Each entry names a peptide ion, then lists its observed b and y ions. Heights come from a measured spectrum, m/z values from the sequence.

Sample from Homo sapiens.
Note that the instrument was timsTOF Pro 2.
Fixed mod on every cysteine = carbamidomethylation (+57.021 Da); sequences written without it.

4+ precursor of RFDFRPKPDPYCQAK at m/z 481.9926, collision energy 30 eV
419.204	841	b3
474.264	710	b7++
506.239	868	y4
580.304	999	b9++
669.302	964	y5
710.362	999	b11++
766.355	754	y6
819.426	210	b6

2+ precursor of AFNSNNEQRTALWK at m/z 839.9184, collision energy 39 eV
333.192	828	y2
446.276	478	y3
648.274	78	b6
902.521	514	y7
905.375	771	b8
1061.476	999	b9
1162.524	350	b10
1346.645	71	b12
1346.681	321	y11

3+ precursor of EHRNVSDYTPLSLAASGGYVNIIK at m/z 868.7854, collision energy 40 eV
501.225	67	b8++
511.287	539	y10++
551.749	846	b9++
600.276	413	b10++
603.348	553	y12++
636.321	366	b5
656.818	999	b11++
700.334	859	b12++
751.932	273	y15++
756.876	566	b13++
792.394	759	b14++
802.456	873	y16++
806.477	639	y7
827.913	706	b15++
838.380	493	b7
863.499	666	y8
871.429	533	b16++
950.531	699	y9
1001.444	87	b8
1021.568	506	y10
1091.573	653	y21++
1092.605	253	y11
1102.491	673	b9
1229.622	166	b23++
1312.628	233	b11
1502.858	366	y15

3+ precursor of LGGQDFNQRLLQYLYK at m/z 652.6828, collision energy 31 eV
310.176	241	y2
423.260	241	y3
548.829	354	y8++
586.324	329	y4
612.859	269	y9++
669.880	69	y10++
685.862	288	b12++
714.382	285	y5
743.414	354	y11++
767.394	227	b13++
800.928	797	y12++
827.466	244	y6
864.957	238	y13++
893.468	501	y14++
921.979	999	y15++
940.550	271	y7
1096.651	25	y8
1338.753	80	y10